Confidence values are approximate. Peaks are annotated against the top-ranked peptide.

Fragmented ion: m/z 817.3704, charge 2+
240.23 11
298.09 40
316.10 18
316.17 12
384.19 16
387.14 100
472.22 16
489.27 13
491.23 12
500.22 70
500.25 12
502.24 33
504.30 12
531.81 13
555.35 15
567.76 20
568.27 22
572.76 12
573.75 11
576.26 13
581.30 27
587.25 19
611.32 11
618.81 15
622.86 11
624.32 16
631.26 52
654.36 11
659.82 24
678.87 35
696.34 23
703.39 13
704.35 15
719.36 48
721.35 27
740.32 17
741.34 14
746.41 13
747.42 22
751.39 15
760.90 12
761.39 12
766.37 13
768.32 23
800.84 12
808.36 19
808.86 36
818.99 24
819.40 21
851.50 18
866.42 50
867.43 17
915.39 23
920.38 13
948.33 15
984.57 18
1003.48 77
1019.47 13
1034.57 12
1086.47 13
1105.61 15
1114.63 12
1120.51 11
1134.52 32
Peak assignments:
m/z 719.36: y6
m/z 866.42: y7
m/z 1003.48: y8
m/z 502.24: y8++
m/z 1134.52: y9
m/z 567.76: y9++
m/z 624.32: y10++
m/z 659.82: y11++
m/z 316.10: b3
m/z 387.14: b4
m/z 500.22: b5
m/z 631.26: b6
m/z 768.32: b7
m/z 915.39: b8
m/z 1086.47: b10
m/z 587.25: b11++
m/z 316.17: y2-NH3
m/z 298.09: b3-H2O
m/z 808.36: precursor-H2O++
m/z 808.86: precursor-NH3++
m/z 568.27: y9++ M+1
Candidates:
- C[Pyro-carbamidomethyl]TAAIMHFGNSQWK, probability 70%

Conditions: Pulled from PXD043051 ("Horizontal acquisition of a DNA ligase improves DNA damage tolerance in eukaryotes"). The specimen is from Adineta vaga. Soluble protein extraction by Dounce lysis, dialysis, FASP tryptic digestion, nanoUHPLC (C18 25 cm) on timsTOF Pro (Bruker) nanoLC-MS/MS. Experimental condition: material: whole animal soluble protein extract. Proteins were subjected to digestion with trypsin. Data were collected on timsTOF Pro.